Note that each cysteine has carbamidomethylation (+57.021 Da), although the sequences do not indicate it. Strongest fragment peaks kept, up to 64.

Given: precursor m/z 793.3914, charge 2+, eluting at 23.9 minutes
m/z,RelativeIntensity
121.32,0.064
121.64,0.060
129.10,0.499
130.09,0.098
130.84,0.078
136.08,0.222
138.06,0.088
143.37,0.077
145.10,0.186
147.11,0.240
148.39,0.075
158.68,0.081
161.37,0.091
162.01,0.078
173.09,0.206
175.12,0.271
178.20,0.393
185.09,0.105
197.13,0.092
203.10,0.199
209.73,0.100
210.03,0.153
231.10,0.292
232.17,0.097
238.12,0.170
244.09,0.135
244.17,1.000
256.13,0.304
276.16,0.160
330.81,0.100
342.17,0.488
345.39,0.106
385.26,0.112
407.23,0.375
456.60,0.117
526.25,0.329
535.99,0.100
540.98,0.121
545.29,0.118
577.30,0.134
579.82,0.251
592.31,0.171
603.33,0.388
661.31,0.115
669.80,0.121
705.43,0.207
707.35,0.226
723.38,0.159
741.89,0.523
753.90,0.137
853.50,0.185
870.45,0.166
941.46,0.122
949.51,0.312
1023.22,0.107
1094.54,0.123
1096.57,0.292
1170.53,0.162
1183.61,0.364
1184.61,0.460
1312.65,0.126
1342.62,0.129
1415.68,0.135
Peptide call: ATTESFEDGLKYPK
Posterior probability: 99%
Precursor mass error: +0.7 ppm; Cleavages seen: 9 of 13; Protein match: Nuclear receptor corepressor 1 (NCOR1, O75376); Protein positions: 1303-1316; Organism: Homo sapiens
Ion assignments: y1 +K at 147.11 | y2 +P at 244.17 | y3 +Y at 407.23 | y6 +GLK at 705.43 | y8 +ED at 949.51 | y9 +F at 1096.57 | y10 +S at 1183.61 | y10++ at 592.31 | y11 +E at 1312.65 | y12++ +T at 707.35 | b2 +AT at 173.09 | b12 at 1342.62 | y1-H2O at 129.10 | y1-NH3 at 130.09 | b3-H2O at 256.13 | a2 at 145.10 | imm(Y) at 136.08 | y10 M+1 at 1184.61

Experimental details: Species sampled: Homo sapiens. Sample details: strain: HEK293T; material: cells, anti-FLAG immunoprecipitate (SETD5 gel band); genotype: Flag-SETD5 and OGT overexpression; treatment: Thiamet-G (OGA inhibitor); extract: anti-FLAG immunoprecipitation, in-gel tryptic digest. The enzyme used for digestion was trypsin. The peptide ions were fragmented by HCD; the mass spectrometer was Orbitrap Fusion Lumos.